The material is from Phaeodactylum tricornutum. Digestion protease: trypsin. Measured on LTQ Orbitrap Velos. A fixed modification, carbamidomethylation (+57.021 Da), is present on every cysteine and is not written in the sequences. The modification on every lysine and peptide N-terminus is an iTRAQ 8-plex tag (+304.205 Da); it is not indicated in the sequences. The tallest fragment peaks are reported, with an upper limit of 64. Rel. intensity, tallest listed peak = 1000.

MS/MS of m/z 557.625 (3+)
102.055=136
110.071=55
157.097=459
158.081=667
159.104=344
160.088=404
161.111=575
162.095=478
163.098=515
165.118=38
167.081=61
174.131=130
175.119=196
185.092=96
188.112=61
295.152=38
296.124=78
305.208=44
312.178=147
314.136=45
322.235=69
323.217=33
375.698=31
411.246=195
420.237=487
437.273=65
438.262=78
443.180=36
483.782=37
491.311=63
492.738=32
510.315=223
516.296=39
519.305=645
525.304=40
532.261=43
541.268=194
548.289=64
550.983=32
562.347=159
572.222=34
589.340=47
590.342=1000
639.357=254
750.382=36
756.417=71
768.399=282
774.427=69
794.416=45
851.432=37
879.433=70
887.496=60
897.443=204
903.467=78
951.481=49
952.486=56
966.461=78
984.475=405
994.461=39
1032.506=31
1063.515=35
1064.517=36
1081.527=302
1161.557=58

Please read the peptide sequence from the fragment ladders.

For the precursor at m/z 557.625 in charge state 3+, the neutral mass is 1669.853 Da.

y series from the C-terminal end, starting value H2O + H+ (19.018):
y1 175.119: +156.101 = R
y2 312.178: +137.059 = H
y3 411.246: +99.068 = V
y4 510.315: +99.069 = V
y5 639.357: +129.042 = E
y6 768.399: +129.042 = E
y7 897.443: +129.044 = E
y8 984.475: +87.032 = S
y9 1081.527: +97.052 = P
Gap from the last y ion to MH+: 589.33 = a gap (could be E + R, or V + W, after taking off the terminal +304.21, in either order)

b series, N-terminal residue first, counted from a proton (1.007):
b1 420.237: +419.230 = D with the terminal +304.21
b2 519.305: +99.068 = V
b3 590.342: +71.037 = A
b5 774.427: +184.085 = a gap (could be P + S, in either order)
b6 903.467: +129.040 = E
b7 1032.506: +129.039 = E
b8 1161.557: +129.051 = E

Calculated mass 1669.858 Da; matched peptide DVAPSEEEVVHR.

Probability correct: 99%
Marked peaks: 102.055: imm(E); 110.071: imm(H); 157.097: internal PS-CO; 167.081: internal PS-H2O; 175.119: y1; 185.092: internal PS; 295.152: y2-NH3; 296.124: internal PSE-H2O; 312.178: y2; 314.136: internal PSE; 375.698: y6-H2O++; 411.246: y3; 420.237: b1; 443.180: internal PSEE; 491.311: a2; 492.738: y8++; 510.315: y4; 519.305: b2; 532.261: y9-H2O++; 541.268: y9++; 562.347: a3; 572.222: internal PSEEE; 590.342: b3; 639.357: y5; 750.382: y6-H2O; 756.417: b5-H2O; 768.399: y6; 774.427: b5; 879.433: y7-H2O; 897.443: y7; 903.467: b6; 966.461: y8-H2O; 984.475: y8; 1032.506: b7; 1063.515: y9-H2O; 1064.517: y9-H2O 13C; 1081.527: y9; 1161.557: b8